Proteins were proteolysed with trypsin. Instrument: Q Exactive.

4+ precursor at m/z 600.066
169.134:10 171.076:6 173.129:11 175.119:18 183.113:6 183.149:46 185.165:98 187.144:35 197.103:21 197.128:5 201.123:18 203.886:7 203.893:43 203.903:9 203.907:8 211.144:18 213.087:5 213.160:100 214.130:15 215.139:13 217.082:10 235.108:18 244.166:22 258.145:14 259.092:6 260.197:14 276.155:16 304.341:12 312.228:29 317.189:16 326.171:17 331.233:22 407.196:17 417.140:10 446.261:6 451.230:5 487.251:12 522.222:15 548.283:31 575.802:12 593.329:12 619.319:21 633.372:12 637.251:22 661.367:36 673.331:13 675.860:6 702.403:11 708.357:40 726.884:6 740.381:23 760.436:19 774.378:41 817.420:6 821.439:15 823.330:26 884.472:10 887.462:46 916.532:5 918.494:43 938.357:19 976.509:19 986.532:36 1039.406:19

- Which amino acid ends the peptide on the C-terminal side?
  The residue is lysine (K).

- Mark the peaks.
  918.49 = y(8), 708.36 = y(6), 740.38 = b(14)(2+), 331.23 = y(3), 197.10 = b(2)-17, 619.32 = b(12)(2+), 326.17 = internal PLD, 821.44 = y(7), 214.13 = b(2), 260.20 = y(2), 593.33 = y(5), 575.80 = b(11)(2+), 446.26 = y(4), 675.86 = b(13)(2+)

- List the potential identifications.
  GRPTIEGRPGESLEPLDFDALK
Match probability: 0.99